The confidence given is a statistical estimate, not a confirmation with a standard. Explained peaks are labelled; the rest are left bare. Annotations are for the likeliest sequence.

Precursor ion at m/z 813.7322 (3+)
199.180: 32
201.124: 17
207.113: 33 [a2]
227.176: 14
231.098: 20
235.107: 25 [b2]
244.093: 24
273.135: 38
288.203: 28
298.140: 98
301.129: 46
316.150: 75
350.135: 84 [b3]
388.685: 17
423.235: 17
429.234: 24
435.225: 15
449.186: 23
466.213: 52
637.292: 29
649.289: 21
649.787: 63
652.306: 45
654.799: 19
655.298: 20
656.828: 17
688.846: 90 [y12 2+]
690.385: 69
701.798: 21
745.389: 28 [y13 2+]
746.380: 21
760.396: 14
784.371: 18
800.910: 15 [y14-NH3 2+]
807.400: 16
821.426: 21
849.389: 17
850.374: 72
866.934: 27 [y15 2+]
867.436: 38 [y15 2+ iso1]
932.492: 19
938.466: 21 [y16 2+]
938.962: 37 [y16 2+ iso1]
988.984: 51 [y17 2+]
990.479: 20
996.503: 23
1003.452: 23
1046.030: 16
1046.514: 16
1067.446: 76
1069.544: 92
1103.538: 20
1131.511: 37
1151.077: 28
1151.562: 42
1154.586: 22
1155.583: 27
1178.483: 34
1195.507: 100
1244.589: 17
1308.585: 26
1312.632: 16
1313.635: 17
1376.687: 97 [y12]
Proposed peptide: YADLTE(me)DQLPSC(cam)ESLKDTIAR
Confidence: weak, 40%
Measured neutral mass: 2438.175 Da

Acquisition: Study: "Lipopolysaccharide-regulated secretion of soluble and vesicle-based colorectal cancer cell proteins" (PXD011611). The analysed material came from Homo sapiens. The protein sample was treated with trypsin for digestion. Fragment spectra were generated by HCD and measured on Q Exactive.